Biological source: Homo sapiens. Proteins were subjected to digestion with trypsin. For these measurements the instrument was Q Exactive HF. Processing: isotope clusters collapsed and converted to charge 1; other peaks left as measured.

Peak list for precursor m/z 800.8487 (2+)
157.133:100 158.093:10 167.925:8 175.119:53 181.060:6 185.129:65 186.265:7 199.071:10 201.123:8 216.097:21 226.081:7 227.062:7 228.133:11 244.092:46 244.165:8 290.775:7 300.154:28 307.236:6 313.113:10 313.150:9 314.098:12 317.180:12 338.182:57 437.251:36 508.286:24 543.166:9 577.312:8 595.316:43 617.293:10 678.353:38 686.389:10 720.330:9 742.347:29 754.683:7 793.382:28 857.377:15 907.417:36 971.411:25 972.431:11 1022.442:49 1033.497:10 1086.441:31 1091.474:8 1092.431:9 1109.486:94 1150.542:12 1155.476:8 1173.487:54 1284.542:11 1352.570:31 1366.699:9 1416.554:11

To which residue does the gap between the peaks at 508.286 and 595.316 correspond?
The residue matching the gap of 87.030 is serine (S), residue mass 87.032.

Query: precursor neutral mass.
1599.683 Da [(m/z − 1.00728) × 2].

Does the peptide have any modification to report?
Yes: oxidation on M9.

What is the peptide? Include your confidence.
ALDQSDNDM[Oxidation]SAVYR
P(correct): 99%

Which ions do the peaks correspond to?
157.133  a2
158.093  y1-NH3
175.119  y1
185.129  b2
216.097  internal-QS
244.092  internal-DQ
300.154  b3
338.182  y2
437.251  y3
508.286  y4
577.312  y5-H2O
595.316  y5
678.353  y6-CH4SO
742.347  y6
793.382  y7-CH4SO
857.377  y7
907.417  y8-CH4SO
971.411  y8
1086.441  y9
1109.486  y10-CH4SO
1155.476  y10-H2O
1173.487  y10
1284.542  y11-NH3
1352.570  y12-CH4SO
1416.554  y12

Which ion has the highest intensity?
m/z 157.133, ion a2, the first 2 residues (AL), charge 1+, minus CO.

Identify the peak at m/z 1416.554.
It is y12 at m/z 1416.554: the last 12 residues (DQSDNDMSAVYR), charge 1+.

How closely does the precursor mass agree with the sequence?
The theoretical m/z is 800.8490, which gives an error of -0.4 ppm.